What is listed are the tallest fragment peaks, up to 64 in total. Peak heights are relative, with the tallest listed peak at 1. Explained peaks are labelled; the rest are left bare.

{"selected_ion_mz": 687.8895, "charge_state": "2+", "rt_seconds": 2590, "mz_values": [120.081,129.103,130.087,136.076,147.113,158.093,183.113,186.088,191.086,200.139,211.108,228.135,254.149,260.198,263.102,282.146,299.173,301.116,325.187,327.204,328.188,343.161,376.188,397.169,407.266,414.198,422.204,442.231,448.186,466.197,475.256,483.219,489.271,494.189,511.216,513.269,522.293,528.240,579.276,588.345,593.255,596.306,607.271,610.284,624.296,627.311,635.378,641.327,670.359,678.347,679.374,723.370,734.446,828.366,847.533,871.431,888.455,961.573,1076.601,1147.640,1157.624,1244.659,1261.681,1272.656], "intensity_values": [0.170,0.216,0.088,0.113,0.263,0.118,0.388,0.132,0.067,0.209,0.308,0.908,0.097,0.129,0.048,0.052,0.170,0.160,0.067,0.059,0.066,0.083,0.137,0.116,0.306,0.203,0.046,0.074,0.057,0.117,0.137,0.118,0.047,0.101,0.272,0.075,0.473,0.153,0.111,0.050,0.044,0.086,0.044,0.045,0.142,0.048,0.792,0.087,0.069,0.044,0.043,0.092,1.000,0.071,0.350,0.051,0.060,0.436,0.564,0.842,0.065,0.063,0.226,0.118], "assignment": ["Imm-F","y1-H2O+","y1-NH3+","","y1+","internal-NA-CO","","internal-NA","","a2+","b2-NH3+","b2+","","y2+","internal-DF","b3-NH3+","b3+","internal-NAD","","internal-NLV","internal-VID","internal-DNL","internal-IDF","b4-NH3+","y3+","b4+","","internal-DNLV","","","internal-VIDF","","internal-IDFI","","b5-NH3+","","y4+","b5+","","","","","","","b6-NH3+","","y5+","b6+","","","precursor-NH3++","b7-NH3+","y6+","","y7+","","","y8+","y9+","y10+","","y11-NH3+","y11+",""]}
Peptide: LNADNLVIDFIK
Probability correct: 99%
PTMs: none
Elemental formula: C63H103N15O19
Organism: Methanococcus maripaludis
Measured neutral mass: 1373.764 Da
Order not shown by the fragments: none

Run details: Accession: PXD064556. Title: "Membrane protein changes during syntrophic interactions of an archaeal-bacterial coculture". Organisms in this study: Nitratidesulfovibrio vulgaris str. Hildenborough and Methanococcus maripaludis S2. Sample details: treatment: monoculture; material: whole cells; medium: CCMA medium, anaerobic, 37 °C; time: stationary phase. The enzyme used for digestion was trypsin. The instrument in this experiment was Orbitrap Exploris 480; ions were fragmented by HCD.